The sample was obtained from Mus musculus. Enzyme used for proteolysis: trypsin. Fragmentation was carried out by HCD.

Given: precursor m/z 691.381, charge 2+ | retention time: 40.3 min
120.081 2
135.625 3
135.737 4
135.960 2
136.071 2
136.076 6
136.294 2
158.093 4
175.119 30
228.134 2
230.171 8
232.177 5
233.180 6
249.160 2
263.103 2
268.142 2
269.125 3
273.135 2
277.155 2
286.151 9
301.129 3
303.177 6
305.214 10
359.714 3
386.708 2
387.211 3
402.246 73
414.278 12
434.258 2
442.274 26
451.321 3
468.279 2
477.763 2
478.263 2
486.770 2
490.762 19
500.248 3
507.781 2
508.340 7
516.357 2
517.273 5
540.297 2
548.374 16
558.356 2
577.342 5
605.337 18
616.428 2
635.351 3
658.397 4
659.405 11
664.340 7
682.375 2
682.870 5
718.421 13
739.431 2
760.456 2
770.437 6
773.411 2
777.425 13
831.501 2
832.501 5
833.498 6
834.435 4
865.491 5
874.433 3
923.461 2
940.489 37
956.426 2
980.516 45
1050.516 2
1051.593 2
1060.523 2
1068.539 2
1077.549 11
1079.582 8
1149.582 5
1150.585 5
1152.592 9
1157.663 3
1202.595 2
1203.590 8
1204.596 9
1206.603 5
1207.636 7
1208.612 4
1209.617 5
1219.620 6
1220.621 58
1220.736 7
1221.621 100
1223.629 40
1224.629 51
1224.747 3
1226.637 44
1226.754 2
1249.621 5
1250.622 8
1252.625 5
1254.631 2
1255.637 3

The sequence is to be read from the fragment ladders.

Precursor record: m/z 691.381 | charge 2+ | neutral mass 1380.747 Da.

The y series is read from the C-terminus and starts from water plus a proton (19.018):
y1 175.119: +156.101 = R
y2 303.177: +128.058 = Q
y3 402.246: +99.069 = V
y4 517.273: +115.027 = D
y5 664.340: +147.067 = F
y6 777.425: +113.085 = L/I
y7 940.489: +163.064 = Y
From: last y ion; to: whole peptide (MH+); difference: 441.27 = H with the terminal +304.21

b ladder, read from the N-terminal end, beginning with a proton (1.007):
b1 442.274: +441.267 = H with the terminal +304.21
b2 605.337: +163.063 = Y
b3 718.421: +113.084 = L/I
b4 865.491: +147.070 = F
b5 980.516: +115.025 = D
b6 1079.582: +99.066 = V
b7 1207.636: +128.054 = Q
Gap between the last b ion and the whole peptide (MH+, less water): 156.11 = R

The matched peptide is [TMTpro]-HYLFDVQR, calculated mass 1380.747 Da. Caveat: nothing in these steps tells L from I.

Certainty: firm
Fragment matches: 402.25 [y(3)] | 980.52 [b(5)] | 940.49 [y(7)] | 175.12 [y(1)] | 442.27 [b(1)] | 490.76 [b(5)(2+)] | 605.34 [b(2)] | 777.43 [y(6)] | 718.42 [b(3)] | 414.28 [a(1)] | 305.21 [tag ion] | 286.15 [y(2)-17] | 1079.58 [b(6)] | 1207.64 [b(7)] | 664.34 [y(5)] | 136.08 [Imm-Y] | 303.18 [y(2)] | 517.27 [y(4)] | 682.87 [p-17(2+)] | 577.34 [a(2)] | 865.49 [b(4)] | 158.09 [y(1)-17] | 500.25 [y(4)-17] | 682.38 [p-18(2+)] | 540.30 [b(6)(2+)] | 120.08 [Imm-F] | 1051.59 [a(6)] | 923.46 [y(7)-17]